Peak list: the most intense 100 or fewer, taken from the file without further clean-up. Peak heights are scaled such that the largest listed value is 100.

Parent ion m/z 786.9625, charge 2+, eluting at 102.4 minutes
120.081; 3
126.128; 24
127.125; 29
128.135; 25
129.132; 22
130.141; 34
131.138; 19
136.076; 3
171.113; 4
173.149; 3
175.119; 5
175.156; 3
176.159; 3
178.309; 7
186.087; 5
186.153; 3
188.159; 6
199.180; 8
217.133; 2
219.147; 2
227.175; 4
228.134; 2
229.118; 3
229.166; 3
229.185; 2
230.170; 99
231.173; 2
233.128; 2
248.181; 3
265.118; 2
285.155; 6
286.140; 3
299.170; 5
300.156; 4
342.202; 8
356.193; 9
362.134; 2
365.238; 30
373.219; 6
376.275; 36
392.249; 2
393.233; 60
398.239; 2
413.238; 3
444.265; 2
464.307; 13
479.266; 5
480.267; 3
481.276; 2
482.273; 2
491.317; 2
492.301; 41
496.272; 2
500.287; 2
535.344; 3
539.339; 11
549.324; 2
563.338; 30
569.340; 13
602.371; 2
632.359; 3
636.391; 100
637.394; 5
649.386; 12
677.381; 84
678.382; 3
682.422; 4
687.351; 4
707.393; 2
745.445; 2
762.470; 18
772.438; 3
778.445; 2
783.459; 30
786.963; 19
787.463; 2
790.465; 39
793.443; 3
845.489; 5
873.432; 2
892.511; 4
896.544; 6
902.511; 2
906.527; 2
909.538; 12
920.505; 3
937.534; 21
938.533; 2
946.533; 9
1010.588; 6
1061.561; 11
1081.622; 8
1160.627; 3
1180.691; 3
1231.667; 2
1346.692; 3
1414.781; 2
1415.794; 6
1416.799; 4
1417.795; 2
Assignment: (tmt)-YVANLFPYK(tmt)
Confidence: high
Modifications: a TMT 6/10/11-plex tag on the N-terminus and a TMT 6/10/11-plex tag on K9 | Mass error: -0.8 ppm | Cleavages seen: 8 of 8 | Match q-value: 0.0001 | Protein: Inorganic pyrophosphatase (Ppa1, Q9D819) | Position in protein: 80-88 | Taxon: Mus musculus | Order taken from the database: none
Matched peaks: 636.391: y3+ | 230.170: cleaved tag | 677.381: b4+ | 393.233: b1+ | 492.301: b2+ | 790.465: b5+ | 376.275: y1+ | 130.141: tag reporter | 365.238: a1+ | 563.338: b3+ | 783.459: y4+ | 127.125: tag reporter | 128.135: tag reporter | 126.128: tag reporter | 129.132: tag reporter | 937.534: b6+ | 786.963: prec++ | 131.138: tag reporter | 762.470: a5+ | 464.307: a2+ | 649.386: a4+ | 909.538: a6+ | 539.339: y2+ | 1081.622: y7+ | 896.544: y5+ | 285.155: int. VAN | 1010.588: y6+ | 637.394: y3+ isotope | 299.170: int. ANL | 186.087: int. AN | 171.113: int. VA | 535.344: a3+ | 136.076: Y immonium | 678.382: b4+ isotope | 1180.691: y8+ | 920.505: b6-NH3+ | 120.081: F immonium | 787.463: prec++ isotope | 231.173: cleaved tag isotope | 938.533: b6+ isotope | 778.445: prec-NH3++ | 228.134: int. NL | 398.239: int. VANL

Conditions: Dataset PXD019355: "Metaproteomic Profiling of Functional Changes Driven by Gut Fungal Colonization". The sample under study is from Mus musculus. Protease for the digest: trypsin. Instrument: Orbitrap Fusion Lumos, HCD.